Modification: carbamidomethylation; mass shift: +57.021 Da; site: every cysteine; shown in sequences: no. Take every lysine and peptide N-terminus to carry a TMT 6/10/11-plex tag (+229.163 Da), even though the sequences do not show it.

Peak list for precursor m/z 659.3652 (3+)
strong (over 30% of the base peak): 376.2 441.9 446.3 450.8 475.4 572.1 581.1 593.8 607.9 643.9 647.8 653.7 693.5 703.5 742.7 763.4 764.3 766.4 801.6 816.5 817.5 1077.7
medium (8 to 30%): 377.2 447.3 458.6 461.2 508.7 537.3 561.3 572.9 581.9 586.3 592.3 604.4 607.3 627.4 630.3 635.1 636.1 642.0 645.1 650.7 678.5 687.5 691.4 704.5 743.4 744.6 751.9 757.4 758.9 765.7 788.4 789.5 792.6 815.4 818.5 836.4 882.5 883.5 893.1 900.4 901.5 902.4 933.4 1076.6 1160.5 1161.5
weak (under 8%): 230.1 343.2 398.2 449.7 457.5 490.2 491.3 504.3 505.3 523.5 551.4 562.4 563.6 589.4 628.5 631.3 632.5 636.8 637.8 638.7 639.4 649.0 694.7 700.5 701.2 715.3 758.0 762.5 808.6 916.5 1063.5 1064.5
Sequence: IFVGGLPYHTTDASLR 0.99
Calculated monoisotopic mass: 1975.0730 Da | Mass error: +0.4 ppm | Explained intensity: 37% | Bonds covered: 11 of 15 | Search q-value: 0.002 | Order not fixed by the main ion series: S14-R16
Explained peaks:
343.2 → b(1)
446.3 → y(4)
447.3 → y(4) isotope
450.8 → y(8)++
490.2 → b(2)
561.3 → y(5)
581.1 → y(10)++
589.4 → b(3)
607.3 → b(9)++
653.7 → precursor-H2O+++
703.5 → b(5)
763.4 → y(7)
792.6 → b(13)-H2O++
801.6 → b(13)++
816.5 → b(6)
817.5 → y(15)++
900.4 → y(8)
1063.5 → y(9)
1076.6 → b(8)
1160.5 → y(10)

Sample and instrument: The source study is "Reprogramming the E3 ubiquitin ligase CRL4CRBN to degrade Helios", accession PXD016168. Organism(s): Homo sapiens. Urea lysis, reduction/alkylation, methanol/chloroform precipitation, LysC/trypsin digestion, TMT 11-plex labelling, high-pH reversed-phase fractionation into 24 pooled fractions; nanoLC 190 min gradient on Orbitrap Fusion Lumos. The sample: run type: fraction series; strain: Jurkat; material: cells; health: T-cell acute lymphoblastic leukemia cell line; time: 4 hours; tmt channels: vehicle (DMSO) x3, ALV1 1 µM, ALV2 1 µM; fraction: 5. Proteolysis was carried out with trypsin. The mass spectrometer used was Orbitrap Fusion Lumos, with CID as the fragmentation method. Fragment tolerance: 0.5 m/z.